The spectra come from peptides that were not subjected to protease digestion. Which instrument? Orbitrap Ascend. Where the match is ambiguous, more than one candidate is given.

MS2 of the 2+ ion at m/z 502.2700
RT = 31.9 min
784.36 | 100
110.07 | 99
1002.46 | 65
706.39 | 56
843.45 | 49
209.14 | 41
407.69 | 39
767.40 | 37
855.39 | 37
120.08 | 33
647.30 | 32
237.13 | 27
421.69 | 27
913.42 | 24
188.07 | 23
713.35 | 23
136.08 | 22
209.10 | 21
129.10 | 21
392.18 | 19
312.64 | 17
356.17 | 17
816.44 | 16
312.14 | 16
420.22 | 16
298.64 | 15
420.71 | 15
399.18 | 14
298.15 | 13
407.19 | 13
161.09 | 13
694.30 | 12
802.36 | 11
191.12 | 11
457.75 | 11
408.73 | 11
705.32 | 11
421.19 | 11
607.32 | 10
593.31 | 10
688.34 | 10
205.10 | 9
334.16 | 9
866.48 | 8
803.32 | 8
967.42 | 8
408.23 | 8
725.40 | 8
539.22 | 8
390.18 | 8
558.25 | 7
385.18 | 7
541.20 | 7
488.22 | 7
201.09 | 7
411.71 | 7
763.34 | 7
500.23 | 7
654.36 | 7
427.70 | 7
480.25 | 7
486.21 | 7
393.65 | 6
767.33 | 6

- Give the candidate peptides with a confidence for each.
  HVIENLHAA - 99%

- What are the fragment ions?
  110.07 H immonium, 161.09 y2, 209.14 a2, 237.13 b2, 298.15 y3, 457.75 b8++, 593.31 b5, 706.39 b6, 767.40 y7, 843.45 b7, 866.48 y8
Likely interfering peptide: STKSIHANF, charge 2, m/z 502.76; its peaks: 488.22 y4, 654.36 b6, 688.34 y6, 725.40 b7, 816.44 y7